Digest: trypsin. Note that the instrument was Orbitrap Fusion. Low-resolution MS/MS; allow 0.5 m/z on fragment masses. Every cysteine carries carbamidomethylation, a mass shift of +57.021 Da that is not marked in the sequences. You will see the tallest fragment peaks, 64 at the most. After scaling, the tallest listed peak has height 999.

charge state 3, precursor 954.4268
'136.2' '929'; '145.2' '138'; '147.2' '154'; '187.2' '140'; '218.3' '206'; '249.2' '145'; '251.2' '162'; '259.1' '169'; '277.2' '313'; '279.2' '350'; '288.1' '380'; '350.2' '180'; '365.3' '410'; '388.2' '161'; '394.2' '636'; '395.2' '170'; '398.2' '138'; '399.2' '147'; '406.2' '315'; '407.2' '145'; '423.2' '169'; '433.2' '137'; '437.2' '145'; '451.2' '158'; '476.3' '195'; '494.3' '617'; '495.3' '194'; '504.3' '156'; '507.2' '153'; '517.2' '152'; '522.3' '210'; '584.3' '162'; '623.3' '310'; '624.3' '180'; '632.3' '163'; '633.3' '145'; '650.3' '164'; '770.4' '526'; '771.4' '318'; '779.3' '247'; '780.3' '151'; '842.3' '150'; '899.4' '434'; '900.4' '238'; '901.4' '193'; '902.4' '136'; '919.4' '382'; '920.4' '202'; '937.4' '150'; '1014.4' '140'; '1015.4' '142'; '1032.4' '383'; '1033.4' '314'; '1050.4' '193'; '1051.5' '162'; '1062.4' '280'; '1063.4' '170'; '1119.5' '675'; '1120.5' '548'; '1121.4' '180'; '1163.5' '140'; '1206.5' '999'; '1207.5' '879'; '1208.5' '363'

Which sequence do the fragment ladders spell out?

The neutral mass calculated from the precursor m/z 954.4268 and charge 3+ is 2860.259 Da.

y series read C-terminus first; origin at water plus a proton (19.018):
y1 147.2: +128.2 = K/Q
y2 218.3: +71.1 = A
y3 365.3: +147.0 = F
y4 494.3: +129.0 = E
y5 623.3: +129.0 = E
y6 770.4: +147.1 = F
y7 899.4: +129.0 = E
y8 1062.4: +163.0 = Y
y9 1119.5: +57.1 = G
y10 1206.5: +87.0 = S
From the end of the y ladder to the whole peptide (MH+): 1654.8 = residues not identified by this step

Take a proton (1.007) as the start and read the b series from the N-terminus:
b? 288.1: +287.1 = maybe M + R, or T + W; order not shown
b? 451.2: +163.1 = Y
b? 522.3: +71.1 = A
b? 650.3: +128.0 = K/Q
b? 779.3: +129.0 = E
b? 937.4: +158.1 = maybe A + S, or G + T; order not shown
b? 1050.4: +113.0 = L/I
b? 1163.5: +113.1 = L/I

Given the precursor mass, the b ion at 1163.5 and the y ion at 1206.5 break bonds that are 492.3 apart: residues not identified by this step

Reading, N- to C-terminus: [gap 287.1]YA(K/Q)E[gap 158.1]LL[gap 492.3]SGYEFEEFA(K/Q) (unresolved stretches are given as masses). L is written for L/I.

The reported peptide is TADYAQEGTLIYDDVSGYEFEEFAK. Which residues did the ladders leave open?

TAD weighs 287.112, for the gap of 287.1.
GT weighs 158.069, for the gap of 158.1.
YDDV weighs 492.186, for the gap of 492.3.
Calculated mass 2860.260 Da; observed 2860.259 Da.

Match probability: 99%
Assignments: 147.2 y1+ | 218.3 y2+ | 365.3 y3+ | 494.3 y4+ | 623.3 y5+ | 770.4 y6+ | 899.4 y7+ | 1062.4 y8+ | 1119.5 y9+ | 1206.5 y10+ | 288.1 b3+ | 451.2 b4+ | 522.3 b5+ | 650.3 b6+ | 779.3 b7+ | 937.4 b9+ | 1050.4 b10+ | 1163.5 b11+ | 476.3 y4-H2O+ | 433.2 b4-H2O+ | 504.3 b5-H2O+ | 632.3 b6-H2O+ | 919.4 b9-H2O+ | 423.2 a4+ | 136.2 imm(Y) | 495.3 y4+ iso1 | 771.4 y6+ iso1 | 780.3 b7+ iso1 | 1051.5 b10+ iso1 | 1063.4 y8+ iso1 | 1120.5 y9+ iso1 | 1207.5 y10+ iso1